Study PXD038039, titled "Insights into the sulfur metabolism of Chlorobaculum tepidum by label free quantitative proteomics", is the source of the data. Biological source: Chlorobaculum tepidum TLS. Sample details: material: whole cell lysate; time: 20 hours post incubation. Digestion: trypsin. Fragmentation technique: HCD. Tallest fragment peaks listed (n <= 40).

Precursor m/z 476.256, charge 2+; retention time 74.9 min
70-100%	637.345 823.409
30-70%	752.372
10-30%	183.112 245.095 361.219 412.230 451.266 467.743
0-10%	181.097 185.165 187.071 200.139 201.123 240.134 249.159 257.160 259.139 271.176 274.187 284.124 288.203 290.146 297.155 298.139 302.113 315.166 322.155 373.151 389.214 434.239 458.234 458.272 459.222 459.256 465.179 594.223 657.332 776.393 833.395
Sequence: KADWYIR (very strong)
Monoisotopic mass: 950.4974 Da
Share of listed intensity explained: 68%
Backbone bonds with an ion: 5 of 6
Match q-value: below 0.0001
Ions assigned: 288.203 y2; 451.266 y3; 637.345 y4; 752.372 y5; 823.409 y6; 200.139 b2; 315.166 b3; 271.176 y2-NH3; 434.239 y3-NH3; 183.112 b2-NH3; 297.155 b3-H2O; 298.139 b3-NH3; 467.743 precursor-NH3++; 187.071 int AD; 302.113 int DW; 373.151 int ADW; 465.179 int DWY